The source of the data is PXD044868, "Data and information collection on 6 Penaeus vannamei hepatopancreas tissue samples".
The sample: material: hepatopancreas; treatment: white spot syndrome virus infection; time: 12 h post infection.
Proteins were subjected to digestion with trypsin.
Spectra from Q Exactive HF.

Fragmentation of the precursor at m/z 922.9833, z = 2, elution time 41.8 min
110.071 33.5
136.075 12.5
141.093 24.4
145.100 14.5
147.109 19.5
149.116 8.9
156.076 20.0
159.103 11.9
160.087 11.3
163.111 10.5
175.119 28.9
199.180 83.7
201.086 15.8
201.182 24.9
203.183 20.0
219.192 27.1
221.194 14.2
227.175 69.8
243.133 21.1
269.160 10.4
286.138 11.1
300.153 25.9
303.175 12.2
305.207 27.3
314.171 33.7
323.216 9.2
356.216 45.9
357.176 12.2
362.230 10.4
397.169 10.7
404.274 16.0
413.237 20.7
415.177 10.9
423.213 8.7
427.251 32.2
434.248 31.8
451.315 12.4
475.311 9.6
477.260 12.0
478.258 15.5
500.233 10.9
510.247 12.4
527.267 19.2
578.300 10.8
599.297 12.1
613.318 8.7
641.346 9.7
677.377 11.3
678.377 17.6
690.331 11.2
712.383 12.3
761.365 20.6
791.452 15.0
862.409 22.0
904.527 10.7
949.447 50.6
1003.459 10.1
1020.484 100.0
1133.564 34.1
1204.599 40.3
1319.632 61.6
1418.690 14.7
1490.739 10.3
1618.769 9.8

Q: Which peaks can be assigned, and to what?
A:
H immonium: 110.071
Y immonium: 136.075
y1: 175.119
a2: 199.180
internal-EA: 201.086
b2: 227.175
internal-IE: 243.133
internal-AVD: 286.138
internal-EAV: 300.153
y2: 303.175
internal-IEA: 314.171
b3: 356.216
internal-AVDA: 357.176
internal-IEAV: 413.237
y3-NH3: 423.213
b4: 427.251
y4-NH3: 510.247
y4: 527.267
b6: 641.346
y5: 690.331
b7: 712.383
y6: 761.365
y7: 862.409
y8: 949.447
y9-NH3: 1003.459
y9: 1020.484
y10: 1133.564
y11: 1204.599
y12: 1319.632
y13: 1418.690
y15: 1618.769

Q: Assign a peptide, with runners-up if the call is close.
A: IIEAVDAIASTAYSHQR
ID confidence: 0.99
Alternatives: none

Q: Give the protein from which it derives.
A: 6-phosphofructokinase (C7M84_011589, A0A423T180), residues 379 to 395 (not unique: other genes encoding it, 2).